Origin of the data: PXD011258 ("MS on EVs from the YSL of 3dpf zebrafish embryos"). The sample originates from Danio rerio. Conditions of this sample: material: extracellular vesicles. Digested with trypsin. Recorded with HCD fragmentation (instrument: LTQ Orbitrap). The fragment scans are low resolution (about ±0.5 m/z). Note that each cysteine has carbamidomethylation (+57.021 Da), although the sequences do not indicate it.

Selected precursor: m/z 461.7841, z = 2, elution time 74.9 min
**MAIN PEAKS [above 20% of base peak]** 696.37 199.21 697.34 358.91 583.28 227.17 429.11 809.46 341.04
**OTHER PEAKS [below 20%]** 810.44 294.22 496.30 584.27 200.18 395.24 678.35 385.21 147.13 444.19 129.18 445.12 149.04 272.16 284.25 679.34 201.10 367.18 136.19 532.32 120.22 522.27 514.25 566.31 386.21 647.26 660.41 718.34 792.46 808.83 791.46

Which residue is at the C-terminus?
K = lysine.

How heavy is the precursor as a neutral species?
Taking the proton mass 1.00728 off the m/z and then multiplying by 2 gives 921.554 Da.

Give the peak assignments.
[(147.13, "y1 +K"), (294.22, "y2 +F"), (395.24, "y3 +T"), (496.30, "y4 +T"), (583.28, "y5 +S"), (696.37, "y6 +L"), (809.46, "y7 +L"), (227.17, "b2 +LL"), (129.18, "y1-H2O"), (566.31, "y5-NH3"), (678.35, "y6-H2O"), (791.46, "y7-H2O"), (792.46, "y7-NH3"), (199.21, "a2"), (120.22, "immonium F"), (584.27, "y5 M+1"), (697.34, "y6 M+1")]

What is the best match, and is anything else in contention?
LLLSTTFK
Match confidence: 99%

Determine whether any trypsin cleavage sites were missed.
It has none.

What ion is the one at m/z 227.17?
mz=227.17; ion=b2; description=the first 2 residues (LL), charge 1+

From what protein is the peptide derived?
Scavenger receptor class B member 1 (scarb1, A0A8M6Z8R4), residues 155 to 162.

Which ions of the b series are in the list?
b2.